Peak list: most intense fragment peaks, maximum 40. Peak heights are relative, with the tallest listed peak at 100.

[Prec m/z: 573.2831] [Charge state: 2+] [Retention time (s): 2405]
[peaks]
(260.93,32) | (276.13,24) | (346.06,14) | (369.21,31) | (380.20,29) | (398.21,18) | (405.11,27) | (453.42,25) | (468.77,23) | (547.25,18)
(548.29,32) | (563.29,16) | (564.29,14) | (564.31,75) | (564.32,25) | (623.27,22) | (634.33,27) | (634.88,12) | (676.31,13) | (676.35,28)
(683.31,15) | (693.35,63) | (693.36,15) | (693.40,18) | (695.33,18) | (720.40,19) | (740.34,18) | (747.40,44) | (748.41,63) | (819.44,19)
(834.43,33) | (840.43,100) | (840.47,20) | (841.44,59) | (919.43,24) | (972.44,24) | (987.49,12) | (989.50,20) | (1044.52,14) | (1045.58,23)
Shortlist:
- TGFFEFQAAK - very strong, 99%
PTMs: none
Molecular formula: C55H76N12O15
Monoisotopic mass: 1144.5553 Da
Error: -3.2 ppm
Cleavages seen: 5 of 9
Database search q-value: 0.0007
Protein: Leucine--tRNA ligase, cytoplasmic (LARS1, Q9P2J5)
Position in protein: 823-832
Taxon: Homo sapiens
Order not fixed by the main ion series: F6-K10
Labelled peaks: 564.31 = y5, 693.35 = y6, 840.43 = y7, 987.49 = y8, 1044.52 = y9

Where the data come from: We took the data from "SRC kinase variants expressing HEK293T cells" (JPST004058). Organism: Homo sapiens. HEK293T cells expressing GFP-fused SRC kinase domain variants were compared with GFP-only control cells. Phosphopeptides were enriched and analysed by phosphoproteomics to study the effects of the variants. The peptides result from digestion with trypsin.